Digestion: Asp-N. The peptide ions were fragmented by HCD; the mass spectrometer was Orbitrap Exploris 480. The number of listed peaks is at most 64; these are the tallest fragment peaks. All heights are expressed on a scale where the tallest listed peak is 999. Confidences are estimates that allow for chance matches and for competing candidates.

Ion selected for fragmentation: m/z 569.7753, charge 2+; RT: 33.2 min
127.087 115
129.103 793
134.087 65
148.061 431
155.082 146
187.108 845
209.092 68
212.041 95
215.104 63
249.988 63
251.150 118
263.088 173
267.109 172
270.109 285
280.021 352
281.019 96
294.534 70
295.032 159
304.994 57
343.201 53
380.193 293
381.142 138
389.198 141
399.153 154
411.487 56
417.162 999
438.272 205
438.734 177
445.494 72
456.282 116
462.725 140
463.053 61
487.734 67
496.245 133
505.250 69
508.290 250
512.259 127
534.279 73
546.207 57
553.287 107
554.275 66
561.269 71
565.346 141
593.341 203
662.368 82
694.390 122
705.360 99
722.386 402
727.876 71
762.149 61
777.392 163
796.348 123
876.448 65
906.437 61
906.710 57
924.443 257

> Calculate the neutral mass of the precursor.
1137.536 Da. Working: subtract the proton mass 1.00728 from the m/z, then multiply by 2.

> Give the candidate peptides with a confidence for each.
DVKLHEPGDE (secure, 99%)

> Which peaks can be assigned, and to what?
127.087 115 internal PG-CO
129.103 793 unassigned
134.087 65 unassigned
148.061 431 y(1)
155.082 146 internal PG
187.108 845 a(2)
209.092 68 unassigned
212.041 95 unassigned
215.104 63 b(2)
249.988 63 unassigned
251.150 118 internal LH
263.088 173 y(2)
267.109 172 internal HE
270.109 285 internal PGD
280.021 352 unassigned
281.019 96 unassigned
294.534 70 unassigned
295.032 159 unassigned
304.994 57 unassigned
343.201 53 b(3)
380.193 293 internal LHE
381.142 138 unassigned
389.198 141 unassigned
399.153 154 y(4)-H2O
411.487 56 unassigned
417.162 999 y(4)
438.272 205 b(4)-H2O
438.734 177 b(8)^2
445.494 72 unassigned
456.282 116 b(4)
462.725 140 y(8)^2
463.053 61 unassigned
487.734 67 b(9)-NH3^2
496.245 133 b(9)^2
505.250 69 unassigned
508.290 250 internal KLHE
512.259 127 y(9)^2
534.279 73 unassigned
546.207 57 y(5)
553.287 107 unassigned
554.275 66 unassigned
561.269 71 unassigned
565.346 141 a(5)
593.341 203 b(5)
662.368 82 unassigned
694.390 122 a(6)
705.360 99 b(6)-NH3
722.386 402 b(6)
727.876 71 unassigned
762.149 61 unassigned
777.392 163 unassigned
796.348 123 y(7)
876.448 65 unassigned
906.437 61 y(8)-H2O
906.710 57 unassigned
924.443 257 y(8)

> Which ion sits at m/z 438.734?
The peak at m/z 438.734 is assigned to b(8)^2, which represents the first 8 residues (DVKLHEPG), charge 2+.